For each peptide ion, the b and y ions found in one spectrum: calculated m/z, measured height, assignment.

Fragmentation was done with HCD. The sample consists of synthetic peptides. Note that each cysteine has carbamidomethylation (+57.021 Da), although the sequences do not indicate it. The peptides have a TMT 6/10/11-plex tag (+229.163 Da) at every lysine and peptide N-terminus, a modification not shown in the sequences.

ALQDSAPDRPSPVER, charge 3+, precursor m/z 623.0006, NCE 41
175.1190=75 [y1]
250.6450=2 [y4++]
301.2073=32 [b1]
304.1616=4 [y2]
342.6874=2 [y6++]
414.2914=33 [b2]
420.7379=56 [y7++]
500.2827=17 [y4]
526.7778=11 [y9++]
542.3500=21 [b3]
562.2964=5 [y10++]
587.3148=9 [y5]
592.3171=9 [b9++]
605.8124=96 [y11++]
640.8434=1 [b10++]
657.3769=83 [b4]
663.3259=6 [y12++]
684.3675=100 [y6]
727.3552=8 [y13++]
732.8859=4 [b12++]
744.4089=33 [b5]
782.4200=9 [b13++]
783.8972=10 [y14++]
815.4460=23 [b6]
840.4686=8 [y7]
846.9413=16 [b14++]
1027.5258=10 [b8]

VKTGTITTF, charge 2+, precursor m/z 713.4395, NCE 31
166.0863=4 [y1]
267.1339=12 [y2]
329.2386=6 [b1]
368.1816=3 [y3]
422.7865=6 [b4++]
473.3103=46 [b5++]
529.8524=66 [b6++]
580.3762=100 [b7++]
630.9000=52 [b8++]
686.4965=4 [b2]
787.5442=2 [b3]
844.5657=4 [b4]
945.6133=14 [b5]
1058.6974=17 [b6]
1097.6404=9 [y8]
1159.7451=10 [b7]
1260.7927=1 [b8]

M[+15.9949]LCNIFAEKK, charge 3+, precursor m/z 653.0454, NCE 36
367.2704=61 [y2++]
376.2757=64 [y1]
377.2056=36 [b1]
431.7917=33 [y3++]
467.3103=45 [y4++]
490.2897=18 [b2]
540.8445=61 [y5++]
597.3865=30 [y6++]
650.3203=9 [b3]
654.4080=45 [y7++]
733.5336=30 [y2]
734.4233=70 [y8++]
764.3632=33 [b4]
790.9654=100 [y9++]
862.5762=36 [y3]
877.4473=18 [b5]
933.6133=67 [y4]
1024.5157=6 [b6]
1080.6818=76 [y5]
1095.5529=3 [b7]
1193.7659=12 [y6]
1224.5955=6 [b8]
1307.8087=12 [y7]
1467.8394=3 [y8]

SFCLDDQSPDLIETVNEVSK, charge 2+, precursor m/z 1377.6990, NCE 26
317.2022=3 [b1]
376.2757=12 [y1]
463.3078=24 [y2]
464.2707=6 [b2]
562.3762=17 [y3]
624.3013=6 [b3]
691.4188=7 [y4]
737.3854=11 [b4]
805.4617=28 [y5]
852.4123=58 [b5]
904.5301=9 [y6]
967.4393=100 [b6]
1005.5778=24 [y7]
1095.4978=36 [b7]
1134.6204=34 [y8]
1182.5299=57 [b8]
1219.6016=4 [y19++]
1247.7045=15 [y9]
1360.7885=53 [y10]
1394.6096=49 [b10]
1475.8154=3 [y11]
1507.6936=15 [b11]
1572.8682=51 [y12]
1620.7777=24 [b12]
1659.9003=18 [y13]
1749.8203=12 [b13]
1787.9589=28 [y14]
1902.9857=19 [y15]
1949.9364=5 [b15]

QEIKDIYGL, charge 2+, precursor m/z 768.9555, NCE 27
352.1867=2 [y3]
358.2288=11 [b1]
479.3103=9 [b4++]
487.2714=12 [b2]
536.8238=100 [b5++]
593.3658=55 [b6++]
600.3555=5 [b3]
674.8975=68 [b7++]
703.4082=27 [b8++]
937.5556=5 [y6]
1050.6396=6 [y7]
1179.6823=5 [y8]

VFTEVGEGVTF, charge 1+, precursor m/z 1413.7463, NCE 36
267.1339=2 [y2]
329.2386=54 [b1]
476.3070=41 [b2]
577.3547=39 [b3]
706.3973=100 [b4]
805.4657=24 [b5]
862.4872=22 [b6]
991.5298=18 [b7]
1048.5513=21 [b8]
1147.6196=3 [b9]